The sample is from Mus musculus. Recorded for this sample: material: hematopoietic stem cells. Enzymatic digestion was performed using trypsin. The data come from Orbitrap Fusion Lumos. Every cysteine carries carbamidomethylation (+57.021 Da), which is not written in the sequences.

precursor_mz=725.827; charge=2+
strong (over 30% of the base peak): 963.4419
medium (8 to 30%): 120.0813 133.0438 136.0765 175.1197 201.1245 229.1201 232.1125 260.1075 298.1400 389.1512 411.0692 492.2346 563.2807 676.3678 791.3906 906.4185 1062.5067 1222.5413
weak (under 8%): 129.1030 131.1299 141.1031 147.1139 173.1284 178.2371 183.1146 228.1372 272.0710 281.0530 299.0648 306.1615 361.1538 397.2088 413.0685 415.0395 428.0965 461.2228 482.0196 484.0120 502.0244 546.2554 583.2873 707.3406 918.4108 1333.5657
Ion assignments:
y1 175.1197
y2 306.1615
y4 563.2807
y5 676.3678
y6 791.3906
y7 906.4185
y8 963.4419
y9 1062.5067
y10 1222.5413
b2 229.1201
b3 389.1512
y4-NH3 546.2554
y11-H2O 1333.5657
a2 201.1245
a3 361.1538
int CV-CO 232.1125
int CV 260.1075
C(cam) immonium 133.0438
Peptide call: VECVGDDIAWMR (very high)
Elemental formula: C61H95N17O20S2; Explained intensity: 73%; Bond coverage: 9 of 11; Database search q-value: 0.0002; From protein: Phosphoenolpyruvate carboxykinase [GTP], mitochondrial (Pck2, Q8BH04); Position in protein: 323-334; Order not fixed by the main ion series: V1-E2, A9-W10